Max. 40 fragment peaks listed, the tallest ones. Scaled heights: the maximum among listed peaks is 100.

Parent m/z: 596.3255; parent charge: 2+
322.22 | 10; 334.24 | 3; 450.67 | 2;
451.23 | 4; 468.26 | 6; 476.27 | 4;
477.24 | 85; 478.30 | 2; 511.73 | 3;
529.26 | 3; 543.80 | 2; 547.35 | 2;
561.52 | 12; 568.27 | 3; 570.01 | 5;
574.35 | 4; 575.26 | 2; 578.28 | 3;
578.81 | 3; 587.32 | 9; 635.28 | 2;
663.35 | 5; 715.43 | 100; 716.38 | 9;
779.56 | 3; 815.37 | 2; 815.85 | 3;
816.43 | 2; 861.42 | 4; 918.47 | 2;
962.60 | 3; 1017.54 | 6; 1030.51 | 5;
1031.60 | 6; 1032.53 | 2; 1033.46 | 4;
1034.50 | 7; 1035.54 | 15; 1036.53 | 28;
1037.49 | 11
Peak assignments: 715.43 (y6); 477.24 (b2); 587.32 (precursor-18(2+)); 716.38 (y6 isotope); 1017.54 (b7); 663.35 (b3); 861.42 (b5); 529.26 (y5); 334.24 (a1); 635.28 (a3); 918.47 (b6); 478.30 (b2 isotope)
Ranking:
1. [TMTpro]-GDWPTGVR (0.99)
PTMs: a TMTpro tag on the N-terminus
Chemical formula: C47[13C]7H83N13[15N]2O15
Monoisotopic mass: 1190.6369 Da
Precursor mass error: -0.3 ppm
Matched intensity: 59%
Backbone bonds with an ion: 5 of 7
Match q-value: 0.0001
Neutral mass: 1190.636 Da
Order not fixed by the main ion series: G1-D2, P4-T5

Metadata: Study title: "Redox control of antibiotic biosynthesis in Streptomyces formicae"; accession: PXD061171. Derived from Streptomyces formicae. Biomass from SFM agar (5 days, cellophane) lysed in SDS, chloroform/methanol precipitation, trypsin digestion in SDC, TMT16plex labelling, pooled, high-pH reversed-phase fractionation, LC-MS/MS on Orbitrap Eclipse. Recorded for this sample: material: whole-cell biomass; medium: SFM agar; time: 5 days growth. For digestion, trypsin was used. Instrument used: Orbitrap Eclipse. Fragmentation used: CID. The fragment scans are low resolution (about ±0.5 m/z).